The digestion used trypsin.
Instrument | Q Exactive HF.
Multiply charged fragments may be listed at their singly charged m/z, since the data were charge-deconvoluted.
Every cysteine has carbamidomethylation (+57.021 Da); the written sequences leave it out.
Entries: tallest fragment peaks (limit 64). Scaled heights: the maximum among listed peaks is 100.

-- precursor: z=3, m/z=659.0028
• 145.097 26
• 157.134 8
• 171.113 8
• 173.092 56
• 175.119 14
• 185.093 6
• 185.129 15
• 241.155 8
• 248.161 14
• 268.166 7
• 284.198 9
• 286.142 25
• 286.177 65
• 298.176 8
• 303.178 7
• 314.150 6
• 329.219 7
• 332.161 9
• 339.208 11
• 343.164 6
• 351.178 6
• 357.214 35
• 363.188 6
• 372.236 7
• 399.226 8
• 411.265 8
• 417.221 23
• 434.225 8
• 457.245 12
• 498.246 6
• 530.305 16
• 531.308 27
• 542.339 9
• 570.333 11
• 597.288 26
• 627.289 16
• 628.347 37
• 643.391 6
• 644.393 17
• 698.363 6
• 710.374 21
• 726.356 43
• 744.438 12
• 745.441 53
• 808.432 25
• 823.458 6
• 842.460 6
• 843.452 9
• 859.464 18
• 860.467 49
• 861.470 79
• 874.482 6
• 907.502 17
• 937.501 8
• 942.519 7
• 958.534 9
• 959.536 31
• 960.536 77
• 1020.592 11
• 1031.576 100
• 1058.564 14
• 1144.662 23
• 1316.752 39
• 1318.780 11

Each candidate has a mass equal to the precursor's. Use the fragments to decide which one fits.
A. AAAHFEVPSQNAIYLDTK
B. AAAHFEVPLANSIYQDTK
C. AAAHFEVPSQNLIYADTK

Option C: AAAHFEVPSQNLIYADTK.

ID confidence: 99%
Annotated peaks: 248.16: y2, 363.19: y3, 434.23: y4, 597.29: y5, 710.37: y6, 823.46: y7, 937.50: y8, 351.18: b4, 498.25: b5, 627.29: b6, 314.15: b6(2+), 726.36: b7, 173.09: y3-H2O(2+), 698.36: a7